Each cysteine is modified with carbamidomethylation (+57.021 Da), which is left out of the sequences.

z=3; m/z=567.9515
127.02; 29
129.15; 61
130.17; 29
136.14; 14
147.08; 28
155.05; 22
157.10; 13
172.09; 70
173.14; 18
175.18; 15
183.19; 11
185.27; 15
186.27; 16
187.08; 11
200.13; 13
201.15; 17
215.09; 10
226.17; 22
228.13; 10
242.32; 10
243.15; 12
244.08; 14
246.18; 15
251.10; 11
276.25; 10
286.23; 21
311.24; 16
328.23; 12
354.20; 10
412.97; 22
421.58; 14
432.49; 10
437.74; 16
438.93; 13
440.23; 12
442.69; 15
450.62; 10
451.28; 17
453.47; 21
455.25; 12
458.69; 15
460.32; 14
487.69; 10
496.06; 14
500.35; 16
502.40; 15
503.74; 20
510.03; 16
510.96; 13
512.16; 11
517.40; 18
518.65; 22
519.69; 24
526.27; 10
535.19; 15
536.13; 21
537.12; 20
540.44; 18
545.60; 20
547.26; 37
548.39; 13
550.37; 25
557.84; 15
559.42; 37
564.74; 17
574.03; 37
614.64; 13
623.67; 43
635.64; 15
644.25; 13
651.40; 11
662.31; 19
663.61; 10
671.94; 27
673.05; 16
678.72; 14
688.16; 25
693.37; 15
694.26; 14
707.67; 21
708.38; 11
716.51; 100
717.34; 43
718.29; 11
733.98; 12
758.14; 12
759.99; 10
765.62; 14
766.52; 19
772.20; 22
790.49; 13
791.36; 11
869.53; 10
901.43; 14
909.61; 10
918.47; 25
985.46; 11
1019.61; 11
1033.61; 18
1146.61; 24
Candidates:
1. GNVGEVLDQKDERDK, 99%
Elemental formula: C69H116N22O28
Theoretical neutral mass: 1700.8329 Da
Precursor mass error: -0.2 ppm
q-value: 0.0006
Protein's organism: Arabidopsis thaliana
Residues the ladder does not order: G1-N2, E12-D14
Fragment ions: {"y(12)²⁺": 716.51, "b(2)": 172.09, "y(1)-H2O": 129.15, "y(10)²⁺": 623.67, "y(4)": 547.26, "y(9)²⁺": 574.03, "y(1)": 147.08, "y(7)": 918.47, "y(9)": 1146.61, "b(2)-NH3": 155.05, "y(5)": 662.31, "y(8)²⁺": 517.40, "y(2)-H2O": 244.08, "y(4) iso1": 548.39, "y(6)": 790.49, "b(4)": 328.23, "a(3)": 243.15}

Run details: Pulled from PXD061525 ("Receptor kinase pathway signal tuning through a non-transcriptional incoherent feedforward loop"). The sample derives from Arabidopsis thaliana. Recorded for this sample: treatment: mock; material: seedlings; time: 2 h treatment; extract: anti-GFP immunoprecipitate, MAKR5 gel band 60-100 kDa. The digestion used trypsin. The instrument was Orbitrap Fusion. The fragment scans are low resolution (about ±0.5 m/z).